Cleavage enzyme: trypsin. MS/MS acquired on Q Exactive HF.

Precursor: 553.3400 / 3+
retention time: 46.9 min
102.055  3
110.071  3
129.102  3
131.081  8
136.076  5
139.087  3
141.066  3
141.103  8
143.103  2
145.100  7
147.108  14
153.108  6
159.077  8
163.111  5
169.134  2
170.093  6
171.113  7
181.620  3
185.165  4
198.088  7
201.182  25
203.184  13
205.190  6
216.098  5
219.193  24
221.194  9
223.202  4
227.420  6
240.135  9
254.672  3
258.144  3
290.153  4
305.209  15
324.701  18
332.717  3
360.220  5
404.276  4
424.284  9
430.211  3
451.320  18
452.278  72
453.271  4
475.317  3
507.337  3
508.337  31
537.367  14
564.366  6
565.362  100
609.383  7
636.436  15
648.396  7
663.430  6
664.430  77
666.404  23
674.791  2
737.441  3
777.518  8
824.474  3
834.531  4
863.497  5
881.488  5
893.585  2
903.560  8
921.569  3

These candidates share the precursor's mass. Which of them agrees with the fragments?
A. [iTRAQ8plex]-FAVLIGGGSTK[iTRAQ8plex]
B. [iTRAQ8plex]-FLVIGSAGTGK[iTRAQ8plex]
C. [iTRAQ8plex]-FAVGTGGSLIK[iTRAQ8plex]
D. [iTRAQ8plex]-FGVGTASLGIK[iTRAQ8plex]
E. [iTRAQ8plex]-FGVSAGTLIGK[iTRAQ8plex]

Best fit: B
The number of matched b and y ions is 2 for A, 14 for B, 2 for C, 2 for D and 4 for E.

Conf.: almost certain, 99%
Peaks accounted for: 451.32 (y1) | 508.34 (y2) | 254.67 (y2++) | 609.38 (y3) | 666.40 (y4) | 737.44 (y5) | 824.47 (y6) | 881.49 (y7) | 452.28 (b1) | 565.36 (b2) | 664.43 (b3) | 777.52 (b4) | 834.53 (b5) | 921.57 (b6) | 648.40 (y4-H2O) | 324.70 (y4-H2O++) | 360.22 (y5-H2O++) | 903.56 (b6-H2O) | 424.28 (a1) | 537.37 (a2) | 636.44 (a3) | 131.08 (internal SA-CO) | 141.07 (internal SA-H2O) | 159.08 (internal SA) | 171.11 (internal IG) | 198.09 (internal GSA-H2O) | 216.10 (internal GSA) | 240.14 (internal IGS-H2O) | 258.14 (internal IGS) | 305.21 (whole tag)